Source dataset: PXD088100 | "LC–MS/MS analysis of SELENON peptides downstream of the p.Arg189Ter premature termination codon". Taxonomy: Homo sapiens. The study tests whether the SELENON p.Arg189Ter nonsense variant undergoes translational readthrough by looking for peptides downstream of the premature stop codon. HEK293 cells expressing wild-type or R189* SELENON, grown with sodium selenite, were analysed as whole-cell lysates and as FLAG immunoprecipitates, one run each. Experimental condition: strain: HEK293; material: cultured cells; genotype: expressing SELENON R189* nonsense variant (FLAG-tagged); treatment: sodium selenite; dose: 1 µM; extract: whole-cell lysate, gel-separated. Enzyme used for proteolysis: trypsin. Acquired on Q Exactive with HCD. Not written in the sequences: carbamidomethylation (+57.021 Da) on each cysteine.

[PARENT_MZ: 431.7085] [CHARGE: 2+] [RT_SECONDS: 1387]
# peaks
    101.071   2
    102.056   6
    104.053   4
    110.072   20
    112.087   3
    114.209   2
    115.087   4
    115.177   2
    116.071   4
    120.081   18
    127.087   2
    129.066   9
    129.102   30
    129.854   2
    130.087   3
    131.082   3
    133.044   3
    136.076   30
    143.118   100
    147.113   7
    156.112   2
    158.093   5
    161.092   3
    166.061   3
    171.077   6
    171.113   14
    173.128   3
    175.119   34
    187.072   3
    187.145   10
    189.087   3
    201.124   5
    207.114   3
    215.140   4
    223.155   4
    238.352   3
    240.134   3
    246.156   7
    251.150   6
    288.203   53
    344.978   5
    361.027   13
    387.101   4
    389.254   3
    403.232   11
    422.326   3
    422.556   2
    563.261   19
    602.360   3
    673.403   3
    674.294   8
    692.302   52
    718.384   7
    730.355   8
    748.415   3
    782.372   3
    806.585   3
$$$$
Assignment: GIECDIR, probability 99%
PTMs: only the fixed ones; Elemental formula: C34H59N11O13S; Calculated mass: 861.4015 Da; Precursor error: +1.2 ppm; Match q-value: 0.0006; Neutral mass: 861.402 Da; Order not fixed by the main ion series: G1-I2
Explained peaks: {"immonium E": 102.056, "immonium R-NH3": 112.087, "immonium C(cam)": 133.044, "a(2)": 143.118, "y(1)-NH3": 158.093, "b(2)": 171.113, "y(1)": 175.119, "y(2)": 288.203, "y(3)": 403.232, "y(4)": 563.261, "y(5)-H2O": 674.294, "y(5)": 692.302}